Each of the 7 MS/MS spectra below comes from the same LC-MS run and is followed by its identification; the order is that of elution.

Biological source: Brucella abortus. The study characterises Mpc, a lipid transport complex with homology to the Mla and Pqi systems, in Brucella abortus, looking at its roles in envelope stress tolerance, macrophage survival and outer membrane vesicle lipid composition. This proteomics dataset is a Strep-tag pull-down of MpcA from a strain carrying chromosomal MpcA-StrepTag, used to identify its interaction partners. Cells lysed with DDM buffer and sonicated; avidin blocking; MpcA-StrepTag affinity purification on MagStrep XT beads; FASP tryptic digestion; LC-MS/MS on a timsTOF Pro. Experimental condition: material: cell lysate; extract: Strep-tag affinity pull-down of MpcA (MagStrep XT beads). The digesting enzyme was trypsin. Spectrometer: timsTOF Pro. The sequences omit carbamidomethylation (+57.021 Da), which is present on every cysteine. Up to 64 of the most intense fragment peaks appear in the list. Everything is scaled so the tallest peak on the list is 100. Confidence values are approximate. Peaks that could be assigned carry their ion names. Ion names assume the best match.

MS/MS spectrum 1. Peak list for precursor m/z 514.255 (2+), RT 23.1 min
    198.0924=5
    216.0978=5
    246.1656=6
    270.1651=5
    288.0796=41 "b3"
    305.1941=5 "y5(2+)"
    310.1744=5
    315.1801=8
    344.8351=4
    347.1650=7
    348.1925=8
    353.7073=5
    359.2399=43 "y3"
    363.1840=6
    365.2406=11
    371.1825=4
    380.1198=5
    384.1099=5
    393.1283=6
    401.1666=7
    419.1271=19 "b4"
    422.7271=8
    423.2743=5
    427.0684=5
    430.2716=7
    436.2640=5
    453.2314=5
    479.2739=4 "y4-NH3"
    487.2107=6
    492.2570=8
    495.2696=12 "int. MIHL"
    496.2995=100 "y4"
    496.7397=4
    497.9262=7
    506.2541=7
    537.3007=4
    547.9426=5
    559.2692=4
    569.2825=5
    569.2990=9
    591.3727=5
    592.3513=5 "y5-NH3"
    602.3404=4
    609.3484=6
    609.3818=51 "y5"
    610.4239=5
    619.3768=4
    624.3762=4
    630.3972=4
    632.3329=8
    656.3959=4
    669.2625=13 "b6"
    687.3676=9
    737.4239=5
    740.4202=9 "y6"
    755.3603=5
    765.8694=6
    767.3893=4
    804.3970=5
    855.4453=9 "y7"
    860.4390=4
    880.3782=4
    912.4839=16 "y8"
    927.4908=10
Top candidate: DGDMIHLAR [very high]
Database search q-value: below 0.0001 | Protein: D-aminopeptidase (dap, Q579G4)

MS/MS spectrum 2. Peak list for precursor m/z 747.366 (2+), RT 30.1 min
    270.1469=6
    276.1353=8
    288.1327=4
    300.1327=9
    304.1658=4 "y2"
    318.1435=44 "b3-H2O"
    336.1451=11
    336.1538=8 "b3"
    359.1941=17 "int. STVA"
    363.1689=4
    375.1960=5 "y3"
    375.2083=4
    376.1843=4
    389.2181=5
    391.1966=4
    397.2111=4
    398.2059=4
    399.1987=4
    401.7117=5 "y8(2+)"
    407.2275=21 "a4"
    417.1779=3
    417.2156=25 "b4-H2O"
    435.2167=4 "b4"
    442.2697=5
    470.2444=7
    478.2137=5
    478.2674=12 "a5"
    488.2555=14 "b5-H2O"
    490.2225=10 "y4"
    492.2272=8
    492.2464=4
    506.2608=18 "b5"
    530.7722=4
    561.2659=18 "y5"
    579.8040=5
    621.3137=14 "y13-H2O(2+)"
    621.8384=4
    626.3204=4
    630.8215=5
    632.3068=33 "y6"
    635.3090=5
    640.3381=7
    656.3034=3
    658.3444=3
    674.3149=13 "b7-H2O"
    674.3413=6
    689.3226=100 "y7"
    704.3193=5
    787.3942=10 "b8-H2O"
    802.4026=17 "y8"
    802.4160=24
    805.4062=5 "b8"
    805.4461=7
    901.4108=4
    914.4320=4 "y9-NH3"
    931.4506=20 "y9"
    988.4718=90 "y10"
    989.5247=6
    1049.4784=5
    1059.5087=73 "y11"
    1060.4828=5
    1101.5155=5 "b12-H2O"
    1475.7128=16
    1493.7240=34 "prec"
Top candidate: FSTVAGELGAADAER [very high]
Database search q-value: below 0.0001 | Protein: Catalase (katA, P0A327)

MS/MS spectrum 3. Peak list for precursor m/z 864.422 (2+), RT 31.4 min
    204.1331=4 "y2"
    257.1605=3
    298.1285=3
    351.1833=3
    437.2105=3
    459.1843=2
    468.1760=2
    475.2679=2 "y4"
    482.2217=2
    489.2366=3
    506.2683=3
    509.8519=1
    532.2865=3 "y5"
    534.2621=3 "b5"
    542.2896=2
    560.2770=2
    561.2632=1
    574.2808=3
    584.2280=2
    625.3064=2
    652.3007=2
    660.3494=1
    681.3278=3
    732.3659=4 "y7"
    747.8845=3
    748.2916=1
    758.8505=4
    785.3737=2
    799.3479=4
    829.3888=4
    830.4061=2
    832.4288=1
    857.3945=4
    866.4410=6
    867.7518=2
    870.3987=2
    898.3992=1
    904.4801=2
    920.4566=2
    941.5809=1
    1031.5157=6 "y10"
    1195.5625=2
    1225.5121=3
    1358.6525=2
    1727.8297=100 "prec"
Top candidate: AIADYYEAVAEGRDGK [high]
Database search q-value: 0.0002 | Protein: Aspartyl/glutamyl-tRNA(Asn/Gln) amidotransferase subunit B (gatB, Q57DK8)

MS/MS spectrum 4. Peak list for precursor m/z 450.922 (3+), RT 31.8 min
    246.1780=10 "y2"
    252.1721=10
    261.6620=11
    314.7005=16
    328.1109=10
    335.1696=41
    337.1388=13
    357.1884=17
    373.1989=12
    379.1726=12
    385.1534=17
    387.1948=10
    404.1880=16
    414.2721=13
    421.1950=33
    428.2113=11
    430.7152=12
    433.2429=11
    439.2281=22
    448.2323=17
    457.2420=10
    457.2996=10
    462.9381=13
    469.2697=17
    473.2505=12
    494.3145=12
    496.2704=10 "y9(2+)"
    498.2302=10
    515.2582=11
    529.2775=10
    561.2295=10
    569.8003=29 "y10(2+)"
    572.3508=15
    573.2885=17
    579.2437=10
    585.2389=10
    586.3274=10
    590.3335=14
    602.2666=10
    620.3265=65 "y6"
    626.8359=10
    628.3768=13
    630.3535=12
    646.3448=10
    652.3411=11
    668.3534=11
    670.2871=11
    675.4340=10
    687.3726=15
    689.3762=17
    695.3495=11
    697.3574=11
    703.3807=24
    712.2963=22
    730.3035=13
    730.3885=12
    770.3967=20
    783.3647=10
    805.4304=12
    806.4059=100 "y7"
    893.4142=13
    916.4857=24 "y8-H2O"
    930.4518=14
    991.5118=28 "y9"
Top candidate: VLFGKWSGTEVK [high]
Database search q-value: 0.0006 | Protein: Co-chaperonin GroES (groES, P0CB34)

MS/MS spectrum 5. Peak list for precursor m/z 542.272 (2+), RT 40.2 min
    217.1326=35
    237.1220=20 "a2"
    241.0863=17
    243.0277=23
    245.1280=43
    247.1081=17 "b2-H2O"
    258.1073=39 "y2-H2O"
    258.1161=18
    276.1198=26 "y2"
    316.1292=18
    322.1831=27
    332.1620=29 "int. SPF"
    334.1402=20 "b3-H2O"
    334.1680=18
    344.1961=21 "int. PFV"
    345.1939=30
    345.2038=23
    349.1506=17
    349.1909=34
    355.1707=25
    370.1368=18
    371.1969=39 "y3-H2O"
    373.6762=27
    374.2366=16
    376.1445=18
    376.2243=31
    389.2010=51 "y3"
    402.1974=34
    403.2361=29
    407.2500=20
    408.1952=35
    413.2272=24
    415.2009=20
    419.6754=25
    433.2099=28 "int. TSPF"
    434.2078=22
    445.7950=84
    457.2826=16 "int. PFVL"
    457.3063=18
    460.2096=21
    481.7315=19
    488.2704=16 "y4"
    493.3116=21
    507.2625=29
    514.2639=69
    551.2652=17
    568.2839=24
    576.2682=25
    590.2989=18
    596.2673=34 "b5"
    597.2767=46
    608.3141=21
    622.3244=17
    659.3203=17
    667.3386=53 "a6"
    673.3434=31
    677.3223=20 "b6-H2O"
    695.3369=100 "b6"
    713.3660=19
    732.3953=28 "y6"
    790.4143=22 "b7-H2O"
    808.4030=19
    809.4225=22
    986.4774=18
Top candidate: YTSPFVLEQ [very high]
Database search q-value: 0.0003 | Protein: RbsB-2, ribose ABC transporter, periplasmic D-ribose-binding protein (rbsB-2, Q578Y0)

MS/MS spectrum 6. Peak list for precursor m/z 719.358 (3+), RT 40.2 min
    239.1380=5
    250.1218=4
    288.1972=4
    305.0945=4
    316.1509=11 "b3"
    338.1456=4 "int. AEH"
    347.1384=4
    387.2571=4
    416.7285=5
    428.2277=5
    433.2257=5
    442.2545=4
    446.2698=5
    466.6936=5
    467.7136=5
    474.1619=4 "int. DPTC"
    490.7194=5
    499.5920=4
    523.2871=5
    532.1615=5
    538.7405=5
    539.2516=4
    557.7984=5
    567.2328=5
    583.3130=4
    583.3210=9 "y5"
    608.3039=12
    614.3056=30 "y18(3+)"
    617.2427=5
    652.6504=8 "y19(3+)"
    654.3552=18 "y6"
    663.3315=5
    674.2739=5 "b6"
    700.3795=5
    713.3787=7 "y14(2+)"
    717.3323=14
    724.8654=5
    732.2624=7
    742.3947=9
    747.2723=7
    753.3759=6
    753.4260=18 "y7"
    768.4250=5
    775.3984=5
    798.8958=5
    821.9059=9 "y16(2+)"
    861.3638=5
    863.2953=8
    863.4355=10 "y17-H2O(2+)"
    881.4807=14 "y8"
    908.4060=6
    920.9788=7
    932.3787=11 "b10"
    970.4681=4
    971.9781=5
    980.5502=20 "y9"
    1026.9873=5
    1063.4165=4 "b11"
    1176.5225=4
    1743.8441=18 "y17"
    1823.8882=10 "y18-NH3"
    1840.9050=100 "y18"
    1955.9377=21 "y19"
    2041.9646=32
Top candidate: ISDPTCGSGGMLVQVAEHVAK [very high]
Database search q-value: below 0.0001 | Protein: site-specific DNA-methyltransferase (adenine-specific) (hsdM, Q578W4)

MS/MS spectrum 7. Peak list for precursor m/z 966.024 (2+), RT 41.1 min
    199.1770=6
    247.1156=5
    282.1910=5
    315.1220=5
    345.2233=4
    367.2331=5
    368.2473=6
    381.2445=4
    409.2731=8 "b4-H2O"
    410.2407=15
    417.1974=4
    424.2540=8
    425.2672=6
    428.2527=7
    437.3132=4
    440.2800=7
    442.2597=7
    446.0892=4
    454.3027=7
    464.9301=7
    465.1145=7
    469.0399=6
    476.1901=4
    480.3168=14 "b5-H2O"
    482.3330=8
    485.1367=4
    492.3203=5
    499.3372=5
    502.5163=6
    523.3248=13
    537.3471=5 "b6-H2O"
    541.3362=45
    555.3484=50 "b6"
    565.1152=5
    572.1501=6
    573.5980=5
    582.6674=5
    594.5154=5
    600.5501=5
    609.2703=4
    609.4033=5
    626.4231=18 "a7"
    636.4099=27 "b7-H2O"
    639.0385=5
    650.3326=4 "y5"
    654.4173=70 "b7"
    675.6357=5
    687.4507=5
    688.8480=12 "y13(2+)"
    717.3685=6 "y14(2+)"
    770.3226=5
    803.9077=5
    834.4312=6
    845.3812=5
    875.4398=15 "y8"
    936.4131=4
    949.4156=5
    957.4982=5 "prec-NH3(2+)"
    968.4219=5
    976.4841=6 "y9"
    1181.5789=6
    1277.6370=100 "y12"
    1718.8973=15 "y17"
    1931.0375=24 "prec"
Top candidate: VIITAGVPFGTPGATNM[Oxidation]LR [high]
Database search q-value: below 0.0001 | Protein: Pyruvate kinase (pyk, Q57BD3)